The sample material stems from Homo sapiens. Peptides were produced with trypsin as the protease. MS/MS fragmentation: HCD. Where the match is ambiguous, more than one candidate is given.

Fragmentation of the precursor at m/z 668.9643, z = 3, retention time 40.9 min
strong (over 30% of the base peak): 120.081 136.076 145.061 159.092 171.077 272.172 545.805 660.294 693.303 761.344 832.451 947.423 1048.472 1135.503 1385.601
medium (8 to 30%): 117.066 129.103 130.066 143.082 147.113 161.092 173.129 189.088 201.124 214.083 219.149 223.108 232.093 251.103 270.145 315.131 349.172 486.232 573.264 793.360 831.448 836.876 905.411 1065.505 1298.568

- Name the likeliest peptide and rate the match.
  SGSTSSLSYSTWTSSHSDK
Estimated confidence: 99%

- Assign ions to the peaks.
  [(147.11, "y1"), (349.17, "y3"), (486.23, "y4"), (573.26, "y5"), (660.29, "y6"), (761.34, "y7"), (947.42, "y8"), (1048.47, "y9"), (1135.50, "y10"), (1298.57, "y11"), (1385.60, "y12"), (693.30, "y12^2"), (793.36, "y14^2"), (836.88, "y15^2"), (145.06, "b2"), (232.09, "b3"), (129.10, "y1-H2O"), (214.08, "b3-H2O"), (315.13, "b4-H2O"), (117.07, "a2"), (161.09, "int(ST-CO)"), (171.08, "int(ST-H2O)"), (173.13, "int(SL-CO)"), (189.09, "int(ST)"), (201.12, "int(SL)"), (223.11, "int(SY-CO)"), (251.10, "int(SY)"), (136.08, "Imm-Y"), (159.09, "Imm-W")]

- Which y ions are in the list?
  y1, y3, y4, y5, y6, y7, y8, y9, y10, y11, y12, y14 and y15.